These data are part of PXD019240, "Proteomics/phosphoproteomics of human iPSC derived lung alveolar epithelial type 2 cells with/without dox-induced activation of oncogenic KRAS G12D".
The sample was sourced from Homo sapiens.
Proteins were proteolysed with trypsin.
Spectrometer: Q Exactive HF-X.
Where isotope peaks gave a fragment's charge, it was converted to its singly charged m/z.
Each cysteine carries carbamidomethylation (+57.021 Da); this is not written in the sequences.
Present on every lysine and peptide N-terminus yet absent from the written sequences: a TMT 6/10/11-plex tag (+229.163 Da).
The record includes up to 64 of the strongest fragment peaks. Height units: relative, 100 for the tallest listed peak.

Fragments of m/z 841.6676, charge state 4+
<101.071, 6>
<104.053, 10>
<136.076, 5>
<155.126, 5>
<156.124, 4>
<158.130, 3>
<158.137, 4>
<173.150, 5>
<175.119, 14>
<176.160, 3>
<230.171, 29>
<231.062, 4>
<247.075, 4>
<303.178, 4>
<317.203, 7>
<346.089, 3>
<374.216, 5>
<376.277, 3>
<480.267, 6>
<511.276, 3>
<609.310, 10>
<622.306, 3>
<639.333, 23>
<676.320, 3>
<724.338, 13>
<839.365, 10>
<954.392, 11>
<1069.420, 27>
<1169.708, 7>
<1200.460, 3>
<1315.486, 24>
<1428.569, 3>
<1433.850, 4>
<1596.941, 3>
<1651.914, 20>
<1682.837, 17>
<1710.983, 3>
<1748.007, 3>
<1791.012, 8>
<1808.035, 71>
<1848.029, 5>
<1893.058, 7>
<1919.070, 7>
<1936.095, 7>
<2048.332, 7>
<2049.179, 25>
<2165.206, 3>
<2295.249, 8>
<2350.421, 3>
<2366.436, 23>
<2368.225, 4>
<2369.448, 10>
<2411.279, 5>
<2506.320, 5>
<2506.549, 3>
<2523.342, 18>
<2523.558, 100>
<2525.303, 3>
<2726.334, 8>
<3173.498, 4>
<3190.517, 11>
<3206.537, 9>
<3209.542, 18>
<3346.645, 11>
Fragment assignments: 101.071 -> imm. Q; 104.053 -> imm. M; 136.076 -> imm. Y; 175.119 -> y1; 230.171 -> tag ion; 231.062 -> internal DD; 247.075 -> internal DM; 303.178 -> y3; 317.203 -> b1; 346.089 -> internal DDD; 374.216 -> y4; 480.267 -> b2; 511.276 -> y5; 609.310 -> b3; 622.306 -> y6-NH3; 639.333 -> y6; 724.338 -> b4; 839.365 -> b5; 954.392 -> b6; 1069.420 -> b7; 1169.708 -> internal PNKQKD; 1200.460 -> b8; 1315.486 -> b9; 1428.569 -> b10; 1596.941 -> y10; 1710.983 -> y11; 1791.012 -> y12-NH3; 1808.035 -> y12; 1919.070 -> y13-NH3; 1936.095 -> y13; 2049.179 -> y14; 2295.249 -> y16; 2525.303 -> y18
Hits:
1. SYEDDDDMDLQPNKQKDQHAGAR, 0.99
Modified residues: only the fixed ones
Chemical formula: C132[13C]12H226N37[15N]3O50S
Monoisotopic mass: 3362.6406 Da
Precursor error: +0.2 ppm
Explained intensity: 53%
Backbone bonds with an ion: 18 of 22
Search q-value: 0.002
Source protein: Mini-chromosome maintenance complex-binding protein (MCMBP, Q9BTE3)
Protein positions: 167-189
Precursor neutral mass: 3362.641 Da